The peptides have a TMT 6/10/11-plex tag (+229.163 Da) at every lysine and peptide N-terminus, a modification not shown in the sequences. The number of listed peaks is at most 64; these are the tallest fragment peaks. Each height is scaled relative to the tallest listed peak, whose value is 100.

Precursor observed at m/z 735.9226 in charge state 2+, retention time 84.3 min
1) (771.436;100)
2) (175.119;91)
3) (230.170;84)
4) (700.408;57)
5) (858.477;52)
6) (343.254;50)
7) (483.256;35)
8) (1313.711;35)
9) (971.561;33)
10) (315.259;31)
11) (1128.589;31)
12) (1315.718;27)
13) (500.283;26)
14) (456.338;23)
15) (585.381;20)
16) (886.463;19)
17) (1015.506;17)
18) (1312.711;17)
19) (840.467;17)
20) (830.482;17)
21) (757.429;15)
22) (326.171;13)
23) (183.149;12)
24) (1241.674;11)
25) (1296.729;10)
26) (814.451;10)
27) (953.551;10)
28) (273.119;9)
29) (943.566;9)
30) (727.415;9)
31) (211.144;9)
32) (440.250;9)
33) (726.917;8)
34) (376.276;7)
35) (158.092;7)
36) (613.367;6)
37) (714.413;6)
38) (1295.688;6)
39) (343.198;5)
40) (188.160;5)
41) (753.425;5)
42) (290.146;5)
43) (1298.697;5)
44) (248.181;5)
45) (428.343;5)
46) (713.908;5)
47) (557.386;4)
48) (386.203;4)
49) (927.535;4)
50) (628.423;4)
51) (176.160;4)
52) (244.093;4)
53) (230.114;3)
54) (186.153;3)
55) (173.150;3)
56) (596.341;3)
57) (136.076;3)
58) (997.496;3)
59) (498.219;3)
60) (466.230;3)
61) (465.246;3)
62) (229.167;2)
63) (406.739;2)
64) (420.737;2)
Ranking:
1. LLEDGTLPLDR | 99%
Chemical formula: C62[13C]4H112N15[15N]O21; Theoretical neutral mass: 1469.8292 Da; Explained intensity: 82%
Fragment annotation:
| m/z | ion |
|---|---|
| 158.092 | y1-NH3 |
| 175.119 | y1 |
| 183.149 | int. LP-CO |
| 211.144 | int. LP |
| 230.170 | cleaved tag |
| 273.119 | y2-NH3 |
| 290.146 | y2 |
| 315.259 | a1 |
| 326.171 | int. PLD |
| 343.254 | b1 |
| 386.203 | y3-NH3 |
| 428.343 | a2 |
| 456.338 | b2 |
| 483.256 | y4-NH3 |
| 500.283 | y4 |
| 557.386 | a3 |
| 585.381 | b3 |
| 596.341 | y5-NH3 |
| 613.367 | y5 |
| 700.408 | b4 |
| 714.413 | y6 |
| 726.917 | parent-H2O++ |
| 727.415 | parent-NH3++ |
| 753.425 | y7-H2O |
| 757.429 | b5 |
| 771.436 | y7 |
| 830.482 | a6 |
| 840.467 | b6-H2O |
| 858.477 | b6 |
| 886.463 | y8 |
| 943.566 | a7 |
| 953.551 | b7-H2O |
| 971.561 | b7 |
| 997.496 | y9-H2O |
| 1015.506 | y9 |
| 1128.589 | y10 |
| 1296.729 | b10 |

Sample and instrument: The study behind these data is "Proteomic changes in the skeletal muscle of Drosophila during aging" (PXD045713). Taxon: Drosophila melanogaster. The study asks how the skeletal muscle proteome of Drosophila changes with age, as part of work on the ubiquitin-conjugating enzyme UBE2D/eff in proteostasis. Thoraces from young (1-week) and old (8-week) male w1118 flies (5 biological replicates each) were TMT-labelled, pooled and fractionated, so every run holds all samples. The enzyme used for digestion was trypsin. How were the spectra acquired? On Orbitrap Fusion, using HCD.